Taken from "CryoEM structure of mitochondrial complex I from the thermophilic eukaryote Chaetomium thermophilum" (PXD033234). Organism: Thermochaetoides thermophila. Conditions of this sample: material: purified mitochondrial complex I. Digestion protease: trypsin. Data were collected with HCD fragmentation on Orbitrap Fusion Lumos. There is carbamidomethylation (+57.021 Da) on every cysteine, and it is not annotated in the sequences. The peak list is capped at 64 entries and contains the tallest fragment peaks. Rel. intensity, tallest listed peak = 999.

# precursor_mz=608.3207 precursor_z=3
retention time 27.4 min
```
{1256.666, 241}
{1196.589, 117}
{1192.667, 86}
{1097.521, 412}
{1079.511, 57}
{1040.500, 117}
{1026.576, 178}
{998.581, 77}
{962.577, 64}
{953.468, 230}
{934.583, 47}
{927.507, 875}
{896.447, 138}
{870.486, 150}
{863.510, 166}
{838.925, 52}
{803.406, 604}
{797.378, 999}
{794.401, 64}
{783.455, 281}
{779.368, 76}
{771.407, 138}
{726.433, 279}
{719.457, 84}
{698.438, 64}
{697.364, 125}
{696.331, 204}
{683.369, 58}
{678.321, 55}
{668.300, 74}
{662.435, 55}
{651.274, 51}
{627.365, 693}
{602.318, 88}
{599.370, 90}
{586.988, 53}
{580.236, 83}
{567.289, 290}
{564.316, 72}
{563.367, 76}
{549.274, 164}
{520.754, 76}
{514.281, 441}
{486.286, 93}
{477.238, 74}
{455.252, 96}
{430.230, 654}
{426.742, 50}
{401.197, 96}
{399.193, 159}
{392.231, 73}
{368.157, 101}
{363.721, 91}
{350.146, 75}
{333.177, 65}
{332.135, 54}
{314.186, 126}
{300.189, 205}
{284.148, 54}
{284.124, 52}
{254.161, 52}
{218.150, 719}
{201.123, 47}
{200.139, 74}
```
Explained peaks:
  218.150 y2
  333.177 y3
  430.230 y4
  567.289 y5
  284.148 y5^2
  696.331 y6
  797.378 y7
  399.193 y7^2
  896.447 y8
  953.468 y9
  477.238 y9^2
  1040.500 y10
  520.754 y10^2
  1097.521 y11
  1196.589 y12
  254.161 b2
  401.197 b3
  514.281 b4
  627.365 b5
  314.186 b5^2
  726.433 b6
  363.721 b6^2
  783.455 b7
  392.231 b7^2
  870.486 b8
  927.507 b9
  1026.576 b10
  564.316 b11^2
  1256.666 b12
  697.364 b13^2
  803.406 b15^2
  838.925 b16^2
  200.139 y2-18
  201.123 y2-17
  678.321 y6-18
  779.368 y7-18
  1079.511 y11-18
  563.367 b5-64
  662.435 b6-64
  719.457 b7-64
  426.742 b8-18^2
  863.510 b9-64
  455.252 b9-18^2
  962.577 b10-64
  1192.667 b12-64
  794.401 b15-18^2
  486.286 a4
  599.370 a5
  698.438 a6
  998.581 a10
  586.988 precursor-64^3
  602.318 precursor-18^3
  284.124 internal PDA
  350.146 internal HPD
  368.157 internal TEH
Proposed sequence: RPM[+15.9949]IIVGSGVTEHPDAK (prob. 0.99)
Modifications: oxidation on M3
Theoretical neutral mass: 1821.9407 Da
Precursor mass error: -0.2 ppm
Observed mass: 1821.940 Da